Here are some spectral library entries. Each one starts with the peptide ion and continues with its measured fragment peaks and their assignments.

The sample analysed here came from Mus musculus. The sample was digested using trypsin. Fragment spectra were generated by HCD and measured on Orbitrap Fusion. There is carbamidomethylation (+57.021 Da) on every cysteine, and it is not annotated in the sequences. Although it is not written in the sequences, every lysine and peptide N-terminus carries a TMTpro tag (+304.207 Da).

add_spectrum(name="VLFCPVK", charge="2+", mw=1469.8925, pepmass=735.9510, peak_list={136.076: 8, 173.492: 10, 173.501: 100, 175.119: 8, 185.585: 6, 230.171: 11, 242.840: 7, 305.217: (23, "intact tag"), 334.575: 7, 369.940: 7, 376.291: (24, "a1"), 392.250: 15, 404.286: (38, "b1"), 416.265: 20, 451.323: (45, "y1"), 452.286: 9, 476.440: 7, 476.494: 9, 476.542: 11, 502.449: 6, 517.371: (21, "b2"), 530.006: 7, 551.901: 7, 627.523: 7, 647.445: (41, "y3"), 651.438: 14, 664.439: (20, "b3"), 807.474: (19, "y4"), 824.473: (22, "b4"), 954.560: 7, 966.565: 10, 1020.596: (8, "b6"), 1067.624: (12, "y6"), 1241.747: 9, 1278.623: 8, 1309.757: 23, 1310.742: 19, 1313.698: 10, 1314.701: 12, 1315.770: 20})
Match probability: 0.98

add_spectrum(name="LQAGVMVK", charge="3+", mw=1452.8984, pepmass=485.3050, peak_list={104.053: (14, "imm M"), 120.081: 3, 158.100: 4, 173.500: 10, 175.119: 4, 203.121: 14, 230.170: 9, 273.683: 13, 305.215: (11, "intact tag"), 309.202: 13, 337.712: 4, 362.237: 7, 388.289: 4, 390.305: (6, "a1"), 418.300: (23, "b1"), 435.326: 4, 450.319: 10, 451.321: (100, "y1"), 452.252: 4, 475.322: 8, 545.358: 3, 546.359: (28, "b2"), 550.390: (40, "y2"), 551.321: 4, 589.346: 6, 590.349: 60, 617.396: (13, "b3"), 647.408: 4, 664.433: 4, 673.416: 5, 674.418: (72, "b4"), 681.431: (16, "y3"), 703.433: 8, 734.438: 4, 745.492: (10, "a5"), 772.460: 7, 773.486: (29, "b5"), 790.464: 5, 807.458: 4, 904.517: 8})
Match probability: 0.99

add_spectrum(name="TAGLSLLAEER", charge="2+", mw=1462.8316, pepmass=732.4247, peak_list={110.071: 52, 120.081: 18, 136.076: 35, 158.093: (12, "y1-NH3"), 173.492: 14, 173.502: 95, 175.119: (63, "y1"), 230.171: 27, 233.181: 13, 304.163: (52, "y2"), 305.216: (23, "intact tag"), 307.702: 27, 321.699: 100, 323.227: 20, 357.218: 95, 404.284: 20, 406.753: 22, 451.322: 44, 476.777: 10, 476.818: 13, 497.805: 25, 505.333: 37, 534.322: (11, "b3"), 713.427: 19, 734.435: (21, "b5"), 768.433: 11, 829.512: (16, "b6-H2O"), 847.520: (23, "b6"), 987.551: (17, "y9"), 1058.583: (15, "y10"), 1082.496: 38, 1234.675: 13, 1283.616: 13, 1289.722: (11, "b10"), 1301.709: 21, 1302.705: 85, 1305.716: 36, 1306.714: 58, 1307.719: 67, 1308.725: 74})
Match probability: 0.99

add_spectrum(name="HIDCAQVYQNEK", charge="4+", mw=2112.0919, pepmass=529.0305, peak_list={101.071: (13, "imm Q"), 102.055: (5, "imm E"), 110.071: (13, "imm H"), 136.076: (59, "imm Y"), 173.493: 6, 173.502: 35, 183.113: 5, 226.082: 7, 230.171: 5, 305.215: (11, "intact tag"), 323.226: 9, 329.697: 6, 335.696: (20, "b3^2"), 360.134: (5, "int CAQ"), 370.207: 14, 388.289: 7, 401.715: 16, 405.726: 39, 415.712: (48, "b4^2"), 437.232: 6, 442.274: (19, "b1"), 451.231: (52, "b5^2"), 451.321: (42, "y1"), 459.744: 55, 476.832: 5, 476.872: 5, 501.263: 24, 514.759: 4, 515.260: (100, "b6^2"), 550.796: 6, 555.355: (7, "b2"), 564.794: (23, "b7^2"), 580.364: (14, "y2"), 670.385: (12, "b3"), 677.379: (9, "y3-NH3"), 694.406: (16, "y3"), 788.409: 5, 805.439: (12, "y4-NH3"), 901.451: (18, "b5"), 1029.513: (8, "b6")})
Match probability: 0.99

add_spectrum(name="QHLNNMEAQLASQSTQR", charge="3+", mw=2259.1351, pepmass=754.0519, peak_list={110.072: (28, "imm H"), 138.055: 12, 173.496: 59, 173.505: 16, 175.119: (16, "y1"), 200.103: (13, "int AQ"), 230.114: (8, "int TQ"), 271.673: 16, 285.671: (34, "b2^2"), 342.213: (22, "b3^2"), 385.238: 11, 399.235: (51, "b4^2"), 433.275: (45, "b1"), 434.247: 9, 442.259: 11, 447.742: (19, "b5-NH3^2"), 456.256: (100, "b5^2"), 467.267: 9, 513.263: (15, "b6-NH3^2"), 521.777: (37, "b6^2"), 542.339: (18, "a2"), 570.335: (49, "b2"), 586.299: (32, "b7^2"), 621.816: (20, "b8^2"), 630.329: 13, 683.415: (22, "b3"), 685.848: (12, "b9^2"), 706.349: (32, "y6"), 760.361: (9, "y7-NH3"), 777.387: (64, "y7"), 797.460: (9, "b4"), 890.468: (47, "y8"), 1018.528: (30, "y9"), 1089.567: (47, "y10"), 1171.585: (9, "b7"), 1218.610: (28, "y11"), 1346.794: 10, 1349.639: (11, "y12"), 1352.808: 12, 1453.366: 10})
Match probability: 0.99

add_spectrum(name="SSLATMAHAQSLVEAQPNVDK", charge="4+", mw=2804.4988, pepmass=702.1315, peak_list={101.071: (10, "imm Q"), 110.071: (18, "imm H"), 173.501: 100, 212.103: (31, "int PN"), 230.170: 14, 305.215: (23, "intact tag"), 306.161: 18, 388.290: 18, 438.760: (33, "y5^2"), 451.322: (64, "y1"), 476.613: 10, 522.360: 13, 552.298: (36, "b8^2"), 566.349: (59, "y2"), 587.815: (37, "b9^2"), 651.344: 9, 651.846: (49, "b10^2"), 665.419: (15, "y3"), 669.935: 9, 686.357: (50, "b11-H2O^2"), 695.362: (69, "b11^2"), 729.396: 12, 737.910: 11, 742.899: (77, "b12-H2O^2"), 751.903: (46, "b12^2"), 764.454: (9, "b5"), 779.458: (10, "y4"), 801.437: (42, "b13^2"), 862.410: 29, 865.959: (55, "b14^2"), 876.514: (35, "y5"), 895.489: (9, "b6"), 901.478: (11, "b15^2"), 965.512: (21, "b16^2"), 966.528: (39, "b7"), 975.493: 20, 1103.569: 11, 1218.578: 14, 1242.728: 10, 1247.741: 17})
Match probability: 0.99